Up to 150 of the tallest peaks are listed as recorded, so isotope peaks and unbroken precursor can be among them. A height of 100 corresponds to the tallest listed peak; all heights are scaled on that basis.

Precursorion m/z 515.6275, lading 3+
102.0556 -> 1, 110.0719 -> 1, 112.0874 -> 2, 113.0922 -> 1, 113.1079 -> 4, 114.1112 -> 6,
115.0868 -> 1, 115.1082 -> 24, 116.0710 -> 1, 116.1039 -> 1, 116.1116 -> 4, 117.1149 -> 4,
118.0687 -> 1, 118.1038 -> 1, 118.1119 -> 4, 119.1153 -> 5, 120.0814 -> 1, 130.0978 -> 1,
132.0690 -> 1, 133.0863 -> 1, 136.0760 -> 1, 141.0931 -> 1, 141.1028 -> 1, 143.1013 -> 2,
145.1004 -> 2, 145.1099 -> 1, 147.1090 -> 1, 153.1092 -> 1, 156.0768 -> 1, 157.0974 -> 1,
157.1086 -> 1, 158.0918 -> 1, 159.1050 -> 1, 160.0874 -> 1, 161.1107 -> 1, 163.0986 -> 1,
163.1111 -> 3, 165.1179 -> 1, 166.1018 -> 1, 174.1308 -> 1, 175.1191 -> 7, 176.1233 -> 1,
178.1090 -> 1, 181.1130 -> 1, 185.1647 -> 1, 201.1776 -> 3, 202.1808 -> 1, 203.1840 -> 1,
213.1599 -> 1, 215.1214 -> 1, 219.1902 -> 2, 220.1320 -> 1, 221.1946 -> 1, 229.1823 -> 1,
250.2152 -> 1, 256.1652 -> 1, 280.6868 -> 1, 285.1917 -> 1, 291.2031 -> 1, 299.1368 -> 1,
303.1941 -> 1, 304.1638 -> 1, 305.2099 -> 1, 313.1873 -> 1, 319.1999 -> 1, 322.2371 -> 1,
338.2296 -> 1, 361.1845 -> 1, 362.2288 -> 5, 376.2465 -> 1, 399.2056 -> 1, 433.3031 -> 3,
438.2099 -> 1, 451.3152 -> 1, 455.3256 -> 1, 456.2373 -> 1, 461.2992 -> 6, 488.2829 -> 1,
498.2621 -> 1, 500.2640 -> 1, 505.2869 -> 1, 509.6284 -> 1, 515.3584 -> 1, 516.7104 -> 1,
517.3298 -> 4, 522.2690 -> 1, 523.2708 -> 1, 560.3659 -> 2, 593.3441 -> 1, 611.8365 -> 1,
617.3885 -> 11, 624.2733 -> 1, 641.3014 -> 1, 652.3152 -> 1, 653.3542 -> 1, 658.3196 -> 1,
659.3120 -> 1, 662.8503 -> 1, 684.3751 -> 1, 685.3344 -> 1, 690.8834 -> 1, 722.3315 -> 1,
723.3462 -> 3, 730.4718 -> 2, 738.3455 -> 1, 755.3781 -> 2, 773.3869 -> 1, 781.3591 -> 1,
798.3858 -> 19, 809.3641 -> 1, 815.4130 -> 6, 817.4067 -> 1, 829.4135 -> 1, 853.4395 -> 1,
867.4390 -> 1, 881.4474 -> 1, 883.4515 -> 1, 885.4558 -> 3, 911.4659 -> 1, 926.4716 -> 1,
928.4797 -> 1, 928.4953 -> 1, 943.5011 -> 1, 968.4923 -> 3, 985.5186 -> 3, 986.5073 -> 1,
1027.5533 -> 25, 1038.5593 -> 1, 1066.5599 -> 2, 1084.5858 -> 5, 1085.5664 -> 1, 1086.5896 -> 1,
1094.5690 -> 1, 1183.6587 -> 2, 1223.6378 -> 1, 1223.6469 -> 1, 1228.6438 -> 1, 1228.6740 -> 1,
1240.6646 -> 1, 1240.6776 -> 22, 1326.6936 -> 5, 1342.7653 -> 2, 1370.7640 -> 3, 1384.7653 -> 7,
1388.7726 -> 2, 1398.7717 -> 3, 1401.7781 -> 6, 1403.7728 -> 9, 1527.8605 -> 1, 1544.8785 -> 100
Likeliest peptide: (itraq8)-GVVGLP(ox)GQRGER
Match confidence: 75%
Not ruled out: none
Precursor neutral mass: 1543.861 Da
Identified fragments:
175.1191 → y1
304.1638 → y2
361.1845 → y3
815.4130 → y7
928.4953 → y8
985.5186 → y9
1084.5858 → y10
1183.6587 → y11
362.2288 → b1
461.2992 → b2
560.3659 → b3
617.3885 → b4
730.4718 → b5
1370.7640 → b11
157.1086 → y1-H2O
158.0918 → y1-NH3
500.2640 → y4-NH3
685.3344 → y6-NH3
798.3858 → y7-NH3
399.2056 → y7-H2O++
911.4659 → y8-NH3
456.2373 → y8-NH3++
968.4923 → y9-NH3
1066.5599 → y10-H2O
433.3031 → a2
1342.7653 → a11
509.6284 → precursor-H2O+++
1544.8785 → precursor
256.1652 → VVG internal
299.1368 → P(ox)GQ internal
641.3014 → P(ox)GQRGE internal
102.0556 → imm E
112.0874 → imm R-NH3
305.2099 → cleaved tag
113.1079 → reporter ion
114.1112 → reporter ion
115.1082 → reporter ion
116.1039 → reporter ion
116.1116 → reporter ion
117.1149 → reporter ion
118.1038 → reporter ion
118.1119 → reporter ion
119.1153 → reporter ion
113.0922 → imm R-NH3 13C
176.1233 → y1 13C

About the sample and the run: The analysed material came from Homo sapiens. Conditions of this sample: material: wound scraping; clinical group: neuropathic diabetic foot ulcer. The protease used was trypsin. Mass spectrometer: Q Exactive. The peak lists were processed by MaxQuant, which moves fragments of known charge to their 1+ m/z.